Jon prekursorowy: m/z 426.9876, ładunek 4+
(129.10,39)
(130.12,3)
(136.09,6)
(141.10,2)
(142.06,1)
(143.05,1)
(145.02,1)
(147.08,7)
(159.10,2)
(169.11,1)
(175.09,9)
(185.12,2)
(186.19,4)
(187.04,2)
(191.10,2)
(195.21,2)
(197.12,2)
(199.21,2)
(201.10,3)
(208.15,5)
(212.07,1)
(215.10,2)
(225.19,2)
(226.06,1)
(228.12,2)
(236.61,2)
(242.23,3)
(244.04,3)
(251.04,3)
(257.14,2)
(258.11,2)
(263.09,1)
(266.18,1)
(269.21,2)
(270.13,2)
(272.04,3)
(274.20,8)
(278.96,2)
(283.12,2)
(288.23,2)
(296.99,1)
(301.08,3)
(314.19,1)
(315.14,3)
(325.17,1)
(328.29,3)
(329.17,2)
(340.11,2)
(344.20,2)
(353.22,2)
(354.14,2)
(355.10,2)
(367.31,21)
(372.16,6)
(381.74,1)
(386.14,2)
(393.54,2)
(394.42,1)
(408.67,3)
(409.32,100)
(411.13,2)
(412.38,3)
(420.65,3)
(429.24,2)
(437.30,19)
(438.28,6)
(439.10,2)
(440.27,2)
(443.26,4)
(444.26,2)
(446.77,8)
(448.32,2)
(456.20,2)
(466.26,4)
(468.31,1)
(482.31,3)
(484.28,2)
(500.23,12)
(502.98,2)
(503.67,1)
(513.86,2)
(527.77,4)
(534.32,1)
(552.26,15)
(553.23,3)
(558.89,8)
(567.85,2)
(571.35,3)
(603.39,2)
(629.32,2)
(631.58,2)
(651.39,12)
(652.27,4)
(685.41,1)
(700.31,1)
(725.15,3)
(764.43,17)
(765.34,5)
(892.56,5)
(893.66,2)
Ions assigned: 175.09 -> y1; 274.20 -> y2; 437.30 -> y3; 552.26 -> y4; 651.39 -> y5; 764.43 -> y6; 892.56 -> y7; 129.10 -> b2; 372.16 -> b4; 443.26 -> b5; 500.23 -> b6; 571.35 -> b7; 527.77 -> b11++; 136.09 -> imm Y; 438.28 -> y3 M+1; 652.27 -> y5 M+1; 765.34 -> y6 M+1; 893.66 -> y7 M+1
Proposed peptide: AGKDAGAEIKLVDYVR
Probability: 99%
Formula: C75H125N21O24
Matched intensity: 37%
Cleavages seen: 12 of 15
Stretches of unproven order: A1-G2, K3-D4, E8-I9

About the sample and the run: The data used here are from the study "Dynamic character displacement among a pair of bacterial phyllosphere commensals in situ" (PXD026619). Organisms in this study: Rhizobium sp. Leaf68 and Sphingomonas sp. Leaf257. Enzyme: trypsin. Note that the data were acquired on Orbitrap Fusion with HCD fragmentation. The fragment scans are low resolution (about ±0.5 m/z).